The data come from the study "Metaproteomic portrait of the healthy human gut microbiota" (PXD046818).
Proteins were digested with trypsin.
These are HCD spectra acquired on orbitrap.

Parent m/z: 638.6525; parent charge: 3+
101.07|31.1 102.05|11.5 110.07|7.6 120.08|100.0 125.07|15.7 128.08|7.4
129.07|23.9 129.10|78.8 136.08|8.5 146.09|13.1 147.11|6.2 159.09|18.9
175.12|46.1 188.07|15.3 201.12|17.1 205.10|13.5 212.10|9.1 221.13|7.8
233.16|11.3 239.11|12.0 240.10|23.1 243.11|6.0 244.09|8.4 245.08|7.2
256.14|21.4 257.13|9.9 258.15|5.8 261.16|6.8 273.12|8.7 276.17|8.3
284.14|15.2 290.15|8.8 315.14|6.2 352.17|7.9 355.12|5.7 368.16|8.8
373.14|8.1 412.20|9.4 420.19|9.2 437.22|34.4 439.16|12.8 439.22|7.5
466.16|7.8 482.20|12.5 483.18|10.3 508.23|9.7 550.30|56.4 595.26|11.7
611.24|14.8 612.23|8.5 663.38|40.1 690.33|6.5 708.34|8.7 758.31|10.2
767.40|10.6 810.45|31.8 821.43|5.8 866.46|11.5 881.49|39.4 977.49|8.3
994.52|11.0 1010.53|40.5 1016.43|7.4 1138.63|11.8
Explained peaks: {"101.07": "a1", "102.05": "Imm-E", "120.08": "Imm-F", "175.12": "y1", "233.16": "internal-FL-CO", "239.11": "b2-H2O", "240.10": "b2-NH3", "244.09": "internal-QD", "245.08": "internal-DE", "257.13": "b2", "258.15": "internal-KE", "261.16": "internal-FL", "273.12": "y2-NH3", "276.17": "internal-FK", "290.15": "y2", "355.12": "internal-QDE-H2O", "368.16": "b3-NH3", "373.14": "internal-QDE", "420.19": "y3-NH3", "437.22": "y3", "482.20": "b4-H2O", "483.18": "b4-NH3", "508.23": "b8-H2O 2+", "550.30": "y4", "611.24": "b5-H2O", "612.23": "b5-NH3", "663.38": "y5", "758.31": "b6-H2O", "810.45": "y6", "881.49": "y7", "1010.53": "y8", "1016.43": "b8-NH3", "1138.63": "y9"}
ID: QQQDEFKEAFLLFDR (firm)
Mods: none
Error: +2.0 ppm
Stretches of unproven order: Q3-F6